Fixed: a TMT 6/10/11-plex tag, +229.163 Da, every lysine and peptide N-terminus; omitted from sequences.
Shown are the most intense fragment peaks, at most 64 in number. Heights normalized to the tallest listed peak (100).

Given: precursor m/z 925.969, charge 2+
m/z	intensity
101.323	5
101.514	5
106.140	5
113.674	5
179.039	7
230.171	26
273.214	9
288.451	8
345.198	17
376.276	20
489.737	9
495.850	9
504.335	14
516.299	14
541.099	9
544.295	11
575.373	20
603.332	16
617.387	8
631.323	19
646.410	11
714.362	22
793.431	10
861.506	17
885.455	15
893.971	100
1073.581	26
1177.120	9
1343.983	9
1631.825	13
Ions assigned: y1 +K 376.276 | y2 +Q 504.335 | y3 +A 575.373 | y4 +A 646.410 | y6 +NT 861.506 | y8 +PD 1073.581 | b1 +D 345.198 | b3 +QA 544.295 | b4 +S 631.323 | b5-CH4SO 714.362 | a3 516.299 | a4 603.332 | parent-CH4SO²⁺ 893.971 | intact tag 230.171
Top candidate: DQASM(+15.99)PDNTAAQK [very strong, 99%]
Calculated mass: 1849.9246 Da | Share of listed intensity explained: 71% | Bonds covered: 9 of 12 | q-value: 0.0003 | Order taken from the database: Q2-A3, P6-D7, N8-T9

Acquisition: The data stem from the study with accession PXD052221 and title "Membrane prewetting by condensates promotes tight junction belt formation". The sample was taken from Canis lupus familiaris. Experimental condition: strain: MDCK-II. Protease for the digest: trypsin. Instrument used: Orbitrap Fusion Lumos.